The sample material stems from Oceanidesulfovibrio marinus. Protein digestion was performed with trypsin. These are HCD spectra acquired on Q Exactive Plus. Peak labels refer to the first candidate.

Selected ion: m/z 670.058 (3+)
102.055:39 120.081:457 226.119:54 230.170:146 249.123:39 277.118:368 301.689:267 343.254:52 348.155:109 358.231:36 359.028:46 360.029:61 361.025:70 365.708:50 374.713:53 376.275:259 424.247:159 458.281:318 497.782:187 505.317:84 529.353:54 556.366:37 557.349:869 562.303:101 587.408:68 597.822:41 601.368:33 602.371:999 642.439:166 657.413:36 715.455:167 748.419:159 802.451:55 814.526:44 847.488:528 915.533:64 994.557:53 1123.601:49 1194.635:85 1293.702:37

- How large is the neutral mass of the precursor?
  (m/z − 1.00728) × 3 = 2007.152 Da.

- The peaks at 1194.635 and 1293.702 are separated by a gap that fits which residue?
  Delta = 99.067; match: valine (V) (residue mass 99.068).

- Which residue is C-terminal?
  Lysine, symbol K.

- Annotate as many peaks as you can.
  376.275 [y1]; 505.317 [y2]; 602.371 [y3]; 301.689 [y3++]; 715.455 [y4]; 358.231 [y4++]; 814.526 [y5]; 748.419 [b5]; 847.488 [b6]; 994.557 [b7]; 1123.601 [b8]; 1194.635 [b9]; 1293.702 [b10]; 249.123 [int(FE-CO)]; 277.118 [int(FE)]; 348.155 [int(FEA)]; 102.055 [imm E]; 120.081 [imm F]; 230.170 [cleaved tag]

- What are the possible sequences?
  1) [+229.1629]-FVNTGVFEAVLPEK[+229.1629] (0.99)